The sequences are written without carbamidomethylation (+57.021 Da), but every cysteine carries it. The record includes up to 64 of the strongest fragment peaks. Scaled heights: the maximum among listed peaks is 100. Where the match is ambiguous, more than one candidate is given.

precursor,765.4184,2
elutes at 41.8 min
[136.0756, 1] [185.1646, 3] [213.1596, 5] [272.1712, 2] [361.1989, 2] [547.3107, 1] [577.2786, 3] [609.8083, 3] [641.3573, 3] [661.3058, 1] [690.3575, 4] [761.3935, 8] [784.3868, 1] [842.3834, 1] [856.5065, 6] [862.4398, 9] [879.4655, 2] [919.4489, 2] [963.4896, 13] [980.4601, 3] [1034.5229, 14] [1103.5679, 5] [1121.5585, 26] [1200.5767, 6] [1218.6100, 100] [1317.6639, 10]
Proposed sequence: IVVPSATTALSEWR
How sure: 0.99
PTMs: none
Precursor error: -1.8 ppm
Matched intensity: 80%
Cleavages seen: 9 of 13
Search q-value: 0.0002
From protein: PH domain-containing protein (PPAR00522_LOCUS9762, A0A7S0UZ79)
Precursor neutral mass: 1528.822 Da
Residues whose order the peaks leave open: I1-V2, L10-E12, W13-R14
Labelled peaks: 361.1989 -> y2; 690.3575 -> y5; 761.3935 -> y6; 862.4398 -> y7; 963.4896 -> y8; 1034.5229 -> y9; 1121.5585 -> y10; 1218.6100 -> y11; 609.8083 -> y11^2+; 213.1596 -> b2; 185.1646 -> a2

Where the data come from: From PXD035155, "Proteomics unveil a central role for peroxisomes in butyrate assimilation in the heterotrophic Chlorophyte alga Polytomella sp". Sampled organism(s): Polytomella sp. SAG 198.80. Sample conditions: strain: SAG 198.80; material: cells; medium: HBP medium with butyrate (1 gC/L); time: exponential growth phase. enzyme=trypsin. The spectra were recorded on Q Exactive HF.